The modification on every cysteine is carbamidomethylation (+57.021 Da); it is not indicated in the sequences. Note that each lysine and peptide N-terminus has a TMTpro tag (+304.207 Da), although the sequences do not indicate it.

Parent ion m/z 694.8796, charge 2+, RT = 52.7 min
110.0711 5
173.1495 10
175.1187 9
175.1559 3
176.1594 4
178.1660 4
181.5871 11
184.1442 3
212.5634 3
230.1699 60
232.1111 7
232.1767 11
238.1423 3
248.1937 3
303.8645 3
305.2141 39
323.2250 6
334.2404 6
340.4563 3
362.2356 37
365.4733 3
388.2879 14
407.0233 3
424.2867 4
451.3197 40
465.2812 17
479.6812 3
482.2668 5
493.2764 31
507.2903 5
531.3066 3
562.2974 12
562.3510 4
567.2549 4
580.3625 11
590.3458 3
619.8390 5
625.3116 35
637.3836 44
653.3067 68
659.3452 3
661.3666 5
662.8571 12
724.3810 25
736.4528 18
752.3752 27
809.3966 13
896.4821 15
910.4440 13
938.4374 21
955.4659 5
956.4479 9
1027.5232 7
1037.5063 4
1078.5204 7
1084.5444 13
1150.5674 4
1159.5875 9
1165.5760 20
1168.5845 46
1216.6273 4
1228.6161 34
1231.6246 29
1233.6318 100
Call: GMCVGEK (99%)
Formula: C46[13C]14H103N11[15N]4O17S2 | Calculated mass: 1387.7449 Da | Error: -0.2 ppm | Share of listed intensity explained: 48% | Bond coverage: 6 of 6 | Stretches of unproven order: none
Peak labels: intact tag (305.2141), a(1) (334.2404), b(1) (362.2356), y(1) (451.3197), a(2) (465.2812), b(2) (493.2764), y(2)-H2O (562.3510), y(2) (580.3625), a(3) (625.3116), y(3) (637.3836), b(3) (653.3067), a(4) (724.3810), y(4) (736.4528), b(4) (752.3752), b(5) (809.3966), y(5) (896.4821), a(6) (910.4440), b(6) (938.4374), y(6) (1027.5232)

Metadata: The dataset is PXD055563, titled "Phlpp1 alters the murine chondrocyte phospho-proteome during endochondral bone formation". Taxonomy: Mus musculus. The sample: material: chondrocytes; extract: total protein (unenriched); fraction: 07. Enzyme: trypsin. These spectra were measured on Orbitrap Fusion Lumos.